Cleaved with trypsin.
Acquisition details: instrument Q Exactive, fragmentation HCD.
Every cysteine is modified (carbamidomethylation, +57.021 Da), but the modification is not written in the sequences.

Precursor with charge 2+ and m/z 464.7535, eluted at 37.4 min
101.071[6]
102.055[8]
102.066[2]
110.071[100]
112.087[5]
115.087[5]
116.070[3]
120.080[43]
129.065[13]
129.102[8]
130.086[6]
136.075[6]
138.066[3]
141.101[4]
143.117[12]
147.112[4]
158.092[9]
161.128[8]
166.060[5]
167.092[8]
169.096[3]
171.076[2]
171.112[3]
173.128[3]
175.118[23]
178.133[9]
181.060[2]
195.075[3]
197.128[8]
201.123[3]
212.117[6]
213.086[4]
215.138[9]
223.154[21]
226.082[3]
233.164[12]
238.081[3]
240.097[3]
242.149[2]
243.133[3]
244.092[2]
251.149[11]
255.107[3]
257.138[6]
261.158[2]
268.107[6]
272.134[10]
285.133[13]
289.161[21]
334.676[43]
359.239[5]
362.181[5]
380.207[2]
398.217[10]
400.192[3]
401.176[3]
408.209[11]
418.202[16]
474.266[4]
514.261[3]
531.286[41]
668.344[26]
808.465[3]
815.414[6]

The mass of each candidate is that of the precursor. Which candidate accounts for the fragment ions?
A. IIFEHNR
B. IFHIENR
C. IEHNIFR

B, namely IFHIENR.

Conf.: 99%
Labelled peaks:
175.118  y1
289.161  y2
418.202  y3
531.286  y4
668.344  y5
334.676  y5++
815.414  y6
408.209  y6++
261.158  b2
398.217  b3
158.092  y1-NH3
272.134  y2-NH3
400.192  y3-H2O
401.176  y3-NH3
514.261  y4-NH3
257.138  y4-H2O++
380.207  b3-H2O
233.164  a2
215.138  int. IE-CO
223.154  int. HI-CO
226.082  int. EN-H2O
243.133  int. IE
244.092  int. EN
251.149  int. HI
285.133  int. FH
102.055  Imm-E
110.071  Imm-H
112.087  Imm-R-NH3
120.080  Imm-F